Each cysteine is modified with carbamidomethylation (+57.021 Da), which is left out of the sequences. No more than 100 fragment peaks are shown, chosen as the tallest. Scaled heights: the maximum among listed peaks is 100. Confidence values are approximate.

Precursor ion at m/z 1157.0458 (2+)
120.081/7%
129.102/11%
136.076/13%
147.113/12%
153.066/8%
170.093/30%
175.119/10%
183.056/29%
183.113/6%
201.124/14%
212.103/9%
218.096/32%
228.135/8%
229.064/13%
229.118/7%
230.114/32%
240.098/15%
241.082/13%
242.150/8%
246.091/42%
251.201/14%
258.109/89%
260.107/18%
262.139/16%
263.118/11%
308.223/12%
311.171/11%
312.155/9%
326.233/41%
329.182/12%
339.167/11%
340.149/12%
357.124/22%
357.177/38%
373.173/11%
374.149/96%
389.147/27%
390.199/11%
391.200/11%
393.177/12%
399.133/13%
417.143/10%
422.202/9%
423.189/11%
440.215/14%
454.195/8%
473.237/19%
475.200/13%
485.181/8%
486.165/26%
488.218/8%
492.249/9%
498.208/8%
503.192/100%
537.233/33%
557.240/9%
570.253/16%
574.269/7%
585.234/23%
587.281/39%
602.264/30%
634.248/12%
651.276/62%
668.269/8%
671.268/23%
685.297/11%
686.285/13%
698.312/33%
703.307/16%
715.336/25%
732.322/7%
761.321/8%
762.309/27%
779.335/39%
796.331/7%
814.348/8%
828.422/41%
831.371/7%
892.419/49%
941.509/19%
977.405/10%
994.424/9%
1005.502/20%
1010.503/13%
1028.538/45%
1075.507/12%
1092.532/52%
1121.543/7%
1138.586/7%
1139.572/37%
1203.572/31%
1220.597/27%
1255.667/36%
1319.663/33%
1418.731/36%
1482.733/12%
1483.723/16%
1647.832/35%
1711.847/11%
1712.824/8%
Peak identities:
147.113: y1
262.139: y2
390.199: y3
537.233: y4
651.276: y5
779.335: y6
892.419: y7
1005.502: y8
1092.532: y9
1220.597: y10
1319.663: y11
1482.733: y12
1711.847: y14
246.091: b2
374.149: b3
503.192: b4
602.264: b5
703.307: b6
831.371: b7
994.424: b8
129.102: y1-H2O
373.173: y3-NH3
473.237: y4-CH4SO
587.281: y5-CH4SO
634.248: y5-NH3
715.336: y6-CH4SO
761.321: y6-H2O
762.309: y6-NH3
828.422: y7-CH4SO
941.509: y8-CH4SO
1028.538: y9-CH4SO
1203.572: y10-NH3
1255.667: y11-CH4SO
1418.731: y12-CH4SO
1647.832: y14-CH4SO
229.064: b2-NH3
357.124: b3-NH3
485.181: b4-H2O
486.165: b4-NH3
585.234: b5-NH3
685.297: b6-H2O
686.285: b6-NH3
814.348: b7-NH3
977.405: b8-NH3
218.096: a2
475.200: a4
574.269: a5
183.113: internal-VT-H2O
201.124: internal-VT
212.103: internal-TQ-H2O
228.135: internal-VQ
229.118: internal-EV
230.114: internal-TQ
240.098: internal-QE-H2O
242.150: internal-LQ
258.109: internal-QE
260.107: internal-MQ
311.171: internal-VTQ-H2O
329.182: internal-VTQ
339.167: internal-QEV-H2O
357.177: internal-QEV
389.147: internal-MQE
391.200: internal-QYV
393.177: internal-TQY
488.218: internal-MQEV
492.249: internal-VTQY
136.076: imm Y
Rank 1: NMQEVTQYVQSLLQNM(+15.99)QDK
How sure: 99%
Mods: oxidation on M16; Chemical formula: C96H157N27O35S2; Matched intensity: 77%; Cleavages seen: 17 of 18; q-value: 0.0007; Neutral mass: 2312.077 Da; Order taken from the database: N1-M2

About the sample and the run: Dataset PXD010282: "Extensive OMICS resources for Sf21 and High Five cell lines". The study's record names Spodoptera frugiperda and Trichoplusia ni. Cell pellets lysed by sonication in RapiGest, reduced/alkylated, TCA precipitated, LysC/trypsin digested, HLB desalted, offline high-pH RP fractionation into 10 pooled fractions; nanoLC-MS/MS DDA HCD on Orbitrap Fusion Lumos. Sample details: strain: Sf21; material: cells; extract: tryptic peptides, high pH reversed-phase prefractionated; method: MaxQuant Andromeda peak list, HCD FTMS. Enzymatic digestion was performed using trypsin. Where isotope peaks gave a fragment's charge, it was converted to its singly charged m/z.